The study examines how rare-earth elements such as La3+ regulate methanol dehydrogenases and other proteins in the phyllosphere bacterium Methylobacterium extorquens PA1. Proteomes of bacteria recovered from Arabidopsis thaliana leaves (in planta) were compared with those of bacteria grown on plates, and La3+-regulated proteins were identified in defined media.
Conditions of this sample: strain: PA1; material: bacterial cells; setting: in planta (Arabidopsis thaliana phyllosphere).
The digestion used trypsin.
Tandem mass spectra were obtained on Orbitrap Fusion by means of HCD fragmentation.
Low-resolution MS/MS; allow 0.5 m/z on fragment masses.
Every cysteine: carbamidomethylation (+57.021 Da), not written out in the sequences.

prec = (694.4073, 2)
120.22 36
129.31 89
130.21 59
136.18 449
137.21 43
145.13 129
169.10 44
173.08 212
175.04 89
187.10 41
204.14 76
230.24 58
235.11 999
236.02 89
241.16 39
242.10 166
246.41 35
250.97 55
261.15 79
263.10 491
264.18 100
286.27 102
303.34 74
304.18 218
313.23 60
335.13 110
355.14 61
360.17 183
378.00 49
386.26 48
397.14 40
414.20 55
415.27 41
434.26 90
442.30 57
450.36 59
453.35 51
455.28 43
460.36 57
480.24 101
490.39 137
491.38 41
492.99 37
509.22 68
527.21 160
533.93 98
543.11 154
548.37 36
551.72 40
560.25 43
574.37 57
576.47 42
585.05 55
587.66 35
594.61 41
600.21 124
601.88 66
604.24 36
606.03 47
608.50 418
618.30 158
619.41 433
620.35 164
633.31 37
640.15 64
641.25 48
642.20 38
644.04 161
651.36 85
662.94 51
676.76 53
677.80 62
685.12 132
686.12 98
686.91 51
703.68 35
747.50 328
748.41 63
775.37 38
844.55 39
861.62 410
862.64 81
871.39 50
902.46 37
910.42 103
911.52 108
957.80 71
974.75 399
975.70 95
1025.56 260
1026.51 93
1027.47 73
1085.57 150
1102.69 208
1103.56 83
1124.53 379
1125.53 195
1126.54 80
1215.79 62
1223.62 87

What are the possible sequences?
  TALQLNKPIYAR - confident, 99%

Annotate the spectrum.
y_1 +R 175.04 | y_5 619.41 | y_6 +K 747.50 | y_7 +N 861.62 | y_8 +L 974.75 | y_9 +Q 1102.69 | y_10 +L 1215.79 | y_10^2+ 608.50 | y_11^2+ +A 644.04 | b_2 +TA 173.08 | b_3 +L 286.27 | b_4 +Q 414.20 | b_5 +L 527.21 | b_9^2+ 490.39 | y_7-17 844.55 | y_9-17 1085.57 | b_4-17 397.14 | b_5-18 509.22 | a_2 145.13 | a_4 386.26 | imm. Y 136.18 | y_5 isotope 620.35 | y_6 isotope 748.41 | y_7 isotope 862.64 | y_8 isotope 975.70 | y_9 isotope 1103.56

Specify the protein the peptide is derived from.
S-adenosylmethionine synthase (metK, A9W731), residues 348 to 359.

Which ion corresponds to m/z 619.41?
The ion y_5 accounts for m/z 619.41: the last 5 residues (PIYAR), charge 1+.

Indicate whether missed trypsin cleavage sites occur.
No missed sites.

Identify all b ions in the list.
b2, b3, b4, b5 and b9.